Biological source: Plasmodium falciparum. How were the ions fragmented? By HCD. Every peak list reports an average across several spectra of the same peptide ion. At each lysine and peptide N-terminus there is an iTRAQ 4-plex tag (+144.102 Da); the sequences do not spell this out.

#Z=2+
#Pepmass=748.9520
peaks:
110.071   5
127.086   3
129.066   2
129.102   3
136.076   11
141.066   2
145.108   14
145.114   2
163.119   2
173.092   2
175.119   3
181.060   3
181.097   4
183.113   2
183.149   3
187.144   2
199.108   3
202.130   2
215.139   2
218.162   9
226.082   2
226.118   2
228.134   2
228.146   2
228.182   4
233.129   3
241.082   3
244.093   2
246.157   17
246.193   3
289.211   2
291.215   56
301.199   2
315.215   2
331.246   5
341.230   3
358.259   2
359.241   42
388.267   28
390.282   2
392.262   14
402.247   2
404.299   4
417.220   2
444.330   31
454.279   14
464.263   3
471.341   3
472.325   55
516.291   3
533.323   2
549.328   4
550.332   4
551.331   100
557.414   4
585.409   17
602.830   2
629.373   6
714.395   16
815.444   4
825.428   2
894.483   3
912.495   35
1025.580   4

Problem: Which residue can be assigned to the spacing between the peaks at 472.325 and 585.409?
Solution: A gap of 113.084 fits leucine or isoleucine (L/I), residue mass 113.084.

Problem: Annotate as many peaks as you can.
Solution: 136.076 immonium Y; 145.108 intact tag; 181.097 internal PT-H2O; 199.108 internal PT; 218.162 a1; 246.157 b1; 291.215 y1; 331.246 a2; 341.230 b2-H2O; 359.241 b2; 444.330 a3; 454.279 y2; 472.325 b3; 533.323 y3-H2O; 551.331 y3; 557.414 a4; 585.409 b4; 714.395 y4; 815.444 y5; 894.483 y6-H2O; 912.495 y6; 1025.580 y7

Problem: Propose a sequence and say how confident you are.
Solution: {"TLIIPTYPYK": 0.99}